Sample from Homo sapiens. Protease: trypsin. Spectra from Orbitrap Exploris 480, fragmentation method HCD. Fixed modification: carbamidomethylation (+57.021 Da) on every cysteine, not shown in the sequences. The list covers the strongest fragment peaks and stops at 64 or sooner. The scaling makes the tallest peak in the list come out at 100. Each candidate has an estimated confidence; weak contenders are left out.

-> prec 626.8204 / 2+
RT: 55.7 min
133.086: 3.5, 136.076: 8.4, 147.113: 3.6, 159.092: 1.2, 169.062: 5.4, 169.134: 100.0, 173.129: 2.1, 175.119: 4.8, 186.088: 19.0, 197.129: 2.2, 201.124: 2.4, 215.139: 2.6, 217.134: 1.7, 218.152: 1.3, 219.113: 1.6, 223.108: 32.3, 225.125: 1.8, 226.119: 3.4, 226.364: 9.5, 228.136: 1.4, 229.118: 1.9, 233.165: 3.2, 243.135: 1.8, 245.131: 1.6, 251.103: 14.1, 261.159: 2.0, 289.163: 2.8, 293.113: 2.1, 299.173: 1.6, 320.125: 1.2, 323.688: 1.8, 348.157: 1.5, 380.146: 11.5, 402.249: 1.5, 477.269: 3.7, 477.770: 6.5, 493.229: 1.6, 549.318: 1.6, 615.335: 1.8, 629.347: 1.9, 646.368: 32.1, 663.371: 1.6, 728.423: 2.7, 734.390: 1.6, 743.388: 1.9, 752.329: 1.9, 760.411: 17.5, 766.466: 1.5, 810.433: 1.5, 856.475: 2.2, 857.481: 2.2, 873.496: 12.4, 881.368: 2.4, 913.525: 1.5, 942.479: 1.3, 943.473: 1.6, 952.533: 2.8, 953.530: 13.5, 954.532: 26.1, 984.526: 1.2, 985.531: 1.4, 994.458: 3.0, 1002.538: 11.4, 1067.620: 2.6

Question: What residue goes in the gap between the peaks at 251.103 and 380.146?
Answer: Spacing 129.043 -> glutamate (E), residue mass 129.043.

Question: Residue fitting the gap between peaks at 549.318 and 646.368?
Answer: The peaks are 97.050 apart, matching proline (P) with residue mass 97.053.

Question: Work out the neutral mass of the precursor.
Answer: In daltons, 1251.626, from (m/z − 1.00728) × 2.

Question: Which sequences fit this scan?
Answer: SYELNPFINR (confident)

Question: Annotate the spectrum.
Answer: {"immonium Y": 136.076, "y1+": 175.119, "a2+": 223.108, "b2+": 251.103, "y2+": 289.163, "y5++": 323.688, "b3+": 380.146, "y3+": 402.249, "b4+": 493.229, "y4+": 549.318, "y5-NH3+": 629.347, "y5+": 646.368, "y6-NH3+": 743.388, "y6+": 760.411, "y7-NH3+": 856.475, "y7-NH3+ iso1": 857.481, "y7+": 873.496, "y8-H2O+": 984.526, "y8-H2O+ iso1": 985.531, "y8+": 1002.538}

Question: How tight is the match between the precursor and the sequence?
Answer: The error is +1.2 ppm, given a calculated m/z of 626.8197.

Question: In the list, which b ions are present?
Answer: b2, b3 and b4.